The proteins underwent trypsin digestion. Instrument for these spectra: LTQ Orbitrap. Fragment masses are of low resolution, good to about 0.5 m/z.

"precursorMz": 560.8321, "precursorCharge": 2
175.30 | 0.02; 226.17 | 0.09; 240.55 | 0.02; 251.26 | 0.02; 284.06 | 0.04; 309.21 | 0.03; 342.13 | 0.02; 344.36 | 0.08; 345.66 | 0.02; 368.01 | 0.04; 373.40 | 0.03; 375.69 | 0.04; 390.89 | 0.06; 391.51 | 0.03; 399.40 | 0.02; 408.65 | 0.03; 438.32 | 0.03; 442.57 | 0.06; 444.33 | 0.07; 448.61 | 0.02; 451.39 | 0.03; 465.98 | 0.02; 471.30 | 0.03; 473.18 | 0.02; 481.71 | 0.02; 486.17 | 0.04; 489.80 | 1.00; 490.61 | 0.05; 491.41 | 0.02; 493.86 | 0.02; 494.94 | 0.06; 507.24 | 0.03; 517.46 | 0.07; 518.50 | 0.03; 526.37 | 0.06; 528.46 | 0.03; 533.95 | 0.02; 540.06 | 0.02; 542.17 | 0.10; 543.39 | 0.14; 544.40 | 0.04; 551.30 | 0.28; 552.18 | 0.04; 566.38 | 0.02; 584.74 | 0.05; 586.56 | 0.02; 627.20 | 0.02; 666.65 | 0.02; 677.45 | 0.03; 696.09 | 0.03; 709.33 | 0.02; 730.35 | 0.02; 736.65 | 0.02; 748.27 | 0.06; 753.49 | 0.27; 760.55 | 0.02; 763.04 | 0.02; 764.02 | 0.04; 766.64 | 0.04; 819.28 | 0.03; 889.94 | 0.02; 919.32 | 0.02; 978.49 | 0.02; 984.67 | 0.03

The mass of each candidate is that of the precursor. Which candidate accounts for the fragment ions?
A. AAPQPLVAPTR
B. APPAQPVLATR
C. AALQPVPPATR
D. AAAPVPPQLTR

A, which is AAPQPLVAPTR.

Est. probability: 0.99
Labelled peaks: 175.30 y1, 373.40 y3, 444.33 y4, 489.80 y9 2+, 526.37 y5-NH3, 543.39 y5, 544.40 y5 M+1, 677.45 b7, 753.49 y7, 978.49 y9